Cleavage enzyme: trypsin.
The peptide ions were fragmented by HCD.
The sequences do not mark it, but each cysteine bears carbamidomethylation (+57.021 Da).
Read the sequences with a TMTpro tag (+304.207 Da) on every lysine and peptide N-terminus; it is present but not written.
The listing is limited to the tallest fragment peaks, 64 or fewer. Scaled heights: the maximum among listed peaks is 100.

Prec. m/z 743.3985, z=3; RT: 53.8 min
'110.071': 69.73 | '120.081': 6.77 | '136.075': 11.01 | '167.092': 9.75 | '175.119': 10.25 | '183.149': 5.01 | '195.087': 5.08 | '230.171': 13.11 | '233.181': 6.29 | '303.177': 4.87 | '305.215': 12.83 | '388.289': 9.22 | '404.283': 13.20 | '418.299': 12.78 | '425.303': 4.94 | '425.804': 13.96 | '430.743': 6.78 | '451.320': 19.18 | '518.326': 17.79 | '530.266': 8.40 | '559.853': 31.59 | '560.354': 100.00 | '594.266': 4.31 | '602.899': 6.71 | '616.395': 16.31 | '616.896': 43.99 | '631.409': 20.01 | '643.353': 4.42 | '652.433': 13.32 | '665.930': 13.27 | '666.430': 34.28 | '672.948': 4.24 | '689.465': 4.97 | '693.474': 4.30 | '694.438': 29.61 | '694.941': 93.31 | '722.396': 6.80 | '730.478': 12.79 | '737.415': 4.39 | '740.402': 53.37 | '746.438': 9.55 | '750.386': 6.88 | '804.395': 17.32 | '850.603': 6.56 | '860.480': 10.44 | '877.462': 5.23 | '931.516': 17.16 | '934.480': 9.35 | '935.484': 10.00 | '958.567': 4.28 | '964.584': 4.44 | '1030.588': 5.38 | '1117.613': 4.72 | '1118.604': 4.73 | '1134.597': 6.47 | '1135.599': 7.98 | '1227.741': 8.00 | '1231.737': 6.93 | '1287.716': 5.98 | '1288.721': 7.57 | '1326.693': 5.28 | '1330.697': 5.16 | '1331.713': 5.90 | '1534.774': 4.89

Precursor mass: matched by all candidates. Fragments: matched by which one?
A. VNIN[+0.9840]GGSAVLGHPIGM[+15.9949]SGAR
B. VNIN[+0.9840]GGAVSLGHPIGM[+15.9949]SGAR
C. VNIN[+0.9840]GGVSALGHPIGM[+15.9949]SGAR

The peptide is VNIN[+0.9840]GGAVSLGHPIGM[+15.9949]SGAR (B).

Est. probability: 0.99
Marked peaks:
m/z 110.07: H immonium
m/z 740.40: y8-CH4SO
m/z 631.41: b3
m/z 518.33: b2
m/z 804.40: y8
m/z 931.52: b7
m/z 404.28: b1
m/z 305.22: whole tag
m/z 860.48: b6
m/z 175.12: y1
m/z 935.48: y10-CH4SO isotope
m/z 746.44: b4
m/z 934.48: y10-CH4SO
m/z 530.27: y6-CH4SO
m/z 1135.60: y12-CH4SO isotope
m/z 1288.72: b11 isotope
m/z 1134.60: y12-CH4SO
m/z 1287.72: b11
m/z 1030.59: b8
m/z 877.46: y9-CH4SO
m/z 303.18: y3
m/z 1117.61: b9
m/z 643.35: y7-CH4SO
m/z 594.27: y6